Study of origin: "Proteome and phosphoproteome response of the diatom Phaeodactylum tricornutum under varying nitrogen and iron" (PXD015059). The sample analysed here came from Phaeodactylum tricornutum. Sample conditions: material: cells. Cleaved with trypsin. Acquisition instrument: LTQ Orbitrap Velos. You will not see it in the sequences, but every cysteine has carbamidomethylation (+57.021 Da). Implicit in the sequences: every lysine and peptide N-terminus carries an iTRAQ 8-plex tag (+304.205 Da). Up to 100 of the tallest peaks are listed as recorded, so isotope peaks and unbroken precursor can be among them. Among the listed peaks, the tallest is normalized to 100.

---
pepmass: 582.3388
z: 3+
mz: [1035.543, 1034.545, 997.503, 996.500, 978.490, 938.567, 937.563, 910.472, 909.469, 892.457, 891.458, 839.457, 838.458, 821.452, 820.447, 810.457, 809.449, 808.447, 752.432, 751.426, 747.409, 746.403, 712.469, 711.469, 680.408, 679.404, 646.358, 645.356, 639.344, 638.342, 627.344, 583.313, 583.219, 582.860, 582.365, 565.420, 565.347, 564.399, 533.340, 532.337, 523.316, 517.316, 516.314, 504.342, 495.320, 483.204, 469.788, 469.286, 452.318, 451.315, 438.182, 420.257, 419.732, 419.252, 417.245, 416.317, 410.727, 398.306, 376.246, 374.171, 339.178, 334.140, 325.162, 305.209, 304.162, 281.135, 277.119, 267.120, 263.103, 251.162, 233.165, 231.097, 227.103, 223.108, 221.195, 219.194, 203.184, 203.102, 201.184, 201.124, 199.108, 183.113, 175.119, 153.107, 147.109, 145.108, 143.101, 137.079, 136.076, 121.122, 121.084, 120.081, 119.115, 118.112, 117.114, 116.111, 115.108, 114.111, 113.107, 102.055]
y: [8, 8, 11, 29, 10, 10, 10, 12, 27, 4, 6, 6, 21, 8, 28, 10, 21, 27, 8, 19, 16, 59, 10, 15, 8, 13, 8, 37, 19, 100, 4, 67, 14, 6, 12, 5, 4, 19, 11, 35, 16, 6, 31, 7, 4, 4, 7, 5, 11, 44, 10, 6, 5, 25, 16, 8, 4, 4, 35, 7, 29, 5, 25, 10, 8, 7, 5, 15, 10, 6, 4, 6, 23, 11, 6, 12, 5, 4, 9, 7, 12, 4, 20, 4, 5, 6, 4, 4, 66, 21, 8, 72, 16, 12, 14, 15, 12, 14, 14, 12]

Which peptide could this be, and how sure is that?
NIFEPEFLK
Est. probability: 0.99
Could also be: n/a

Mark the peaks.
102.055  imm(E)
113.107  reporter
114.111  reporter
115.108  reporter
116.111  reporter
117.114  reporter
118.112  reporter
119.115  reporter
121.122  reporter
305.209  cleaved tag
419.252  b1
420.257  b1 M+1
451.315  y1
452.318  y1 M+1
469.286  y5++
504.342  a2
532.337  b2
533.340  b2 M+1
564.399  y2
679.404  b3
680.408  b3 M+1
711.469  y3
712.469  y3 M+1
808.447  b4
809.449  b4 M+1
810.457  b4 M+2
937.563  y5
938.567  y5 M+1
1034.545  b6
1035.543  b6 M+1

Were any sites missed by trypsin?
Zero missed sites.

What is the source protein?
GrpE protein, HSP90 cofactor, chloroplast targeted (GrpE, B7G0I9), residues 20 to 28.